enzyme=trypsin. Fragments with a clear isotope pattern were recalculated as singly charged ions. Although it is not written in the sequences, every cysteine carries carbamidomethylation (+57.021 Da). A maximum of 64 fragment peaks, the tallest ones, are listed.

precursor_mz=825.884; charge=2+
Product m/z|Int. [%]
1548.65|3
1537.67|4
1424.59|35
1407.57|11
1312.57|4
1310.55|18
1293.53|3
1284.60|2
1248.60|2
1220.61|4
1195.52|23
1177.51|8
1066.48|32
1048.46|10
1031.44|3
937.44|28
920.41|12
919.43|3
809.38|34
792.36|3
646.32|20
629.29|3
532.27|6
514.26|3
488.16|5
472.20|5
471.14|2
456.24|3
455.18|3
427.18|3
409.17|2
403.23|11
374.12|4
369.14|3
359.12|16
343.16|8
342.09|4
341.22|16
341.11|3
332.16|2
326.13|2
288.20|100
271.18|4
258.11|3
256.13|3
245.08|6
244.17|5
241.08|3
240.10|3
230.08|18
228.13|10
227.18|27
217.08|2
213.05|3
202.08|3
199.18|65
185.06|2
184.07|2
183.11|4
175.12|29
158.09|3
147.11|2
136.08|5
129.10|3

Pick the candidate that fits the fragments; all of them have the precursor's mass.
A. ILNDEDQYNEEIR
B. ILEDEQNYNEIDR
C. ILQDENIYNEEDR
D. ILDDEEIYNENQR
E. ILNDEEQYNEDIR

Choice E (ILNDEEQYNEDIR).

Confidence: 0.99
Labelled peaks: 136.08 = Y immonium, 158.09 = y1-NH3, 175.12 = y1, 199.18 = a2, 202.08 = internal-ND-CO, 217.08 = internal-DE-CO, 227.18 = b2, 228.13 = internal-LN, 230.08 = internal-ND, 240.10 = internal-EQ-H2O, 245.08 = internal-DE, 258.11 = internal-EQ, 271.18 = y2-NH3, 288.20 = y2, 341.11 = internal-NDE-H2O, 341.22 = b3, 343.16 = internal-LND, 359.12 = internal-NDE, 374.12 = internal-DEE, 403.23 = y3, 456.24 = b4, 472.20 = internal-LNDE, 488.16 = internal-NDEE, 514.26 = y4-H2O, 532.27 = y4, 629.29 = y5-NH3, 646.32 = y5, 792.36 = y6-NH3, 809.38 = y6, 919.43 = y7-H2O, 920.41 = y7-NH3, 937.44 = y7, 1048.46 = y8-H2O, 1066.48 = y8, 1177.51 = y9-H2O, 1195.52 = y9, 1293.53 = y10-NH3, 1310.55 = y10, 1407.57 = y11-NH3, 1424.59 = y11, 1537.67 = y12